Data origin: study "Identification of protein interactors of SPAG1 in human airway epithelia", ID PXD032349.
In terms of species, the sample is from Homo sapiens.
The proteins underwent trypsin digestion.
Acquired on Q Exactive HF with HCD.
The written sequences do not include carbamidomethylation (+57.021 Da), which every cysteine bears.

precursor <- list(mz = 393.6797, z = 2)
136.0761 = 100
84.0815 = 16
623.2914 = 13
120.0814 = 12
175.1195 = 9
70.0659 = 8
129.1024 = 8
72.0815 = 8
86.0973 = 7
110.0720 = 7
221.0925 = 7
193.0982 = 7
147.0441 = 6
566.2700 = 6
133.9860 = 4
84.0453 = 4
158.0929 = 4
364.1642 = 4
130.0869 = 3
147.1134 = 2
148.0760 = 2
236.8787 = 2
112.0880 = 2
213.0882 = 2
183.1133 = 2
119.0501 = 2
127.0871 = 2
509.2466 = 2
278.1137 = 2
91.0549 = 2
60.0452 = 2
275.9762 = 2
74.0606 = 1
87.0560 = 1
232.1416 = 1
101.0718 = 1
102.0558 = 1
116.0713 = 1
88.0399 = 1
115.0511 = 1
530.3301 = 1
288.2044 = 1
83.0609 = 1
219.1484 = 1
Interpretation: YGGGGYGR
Probability correct: 0.98
Close rivals: none
Formula: C34H47N11O11 | Mass error: -1.0 ppm | Intensity explained: 57% | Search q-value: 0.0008 | Taxon: Homo sapiens | Order taken from the database: G4-Y6
Assigned peaks:
ion	m/z
int. GG-CO	87.0560
immonium R-NH3	112.0880
int. GG	115.0511
immonium Y	136.0761
y1-NH3	158.0929
y1	175.1195
a2	193.0982
b2	221.0925
y2	232.1416
b3	278.1137
y5	509.2466
y6	566.2700
y7	623.2914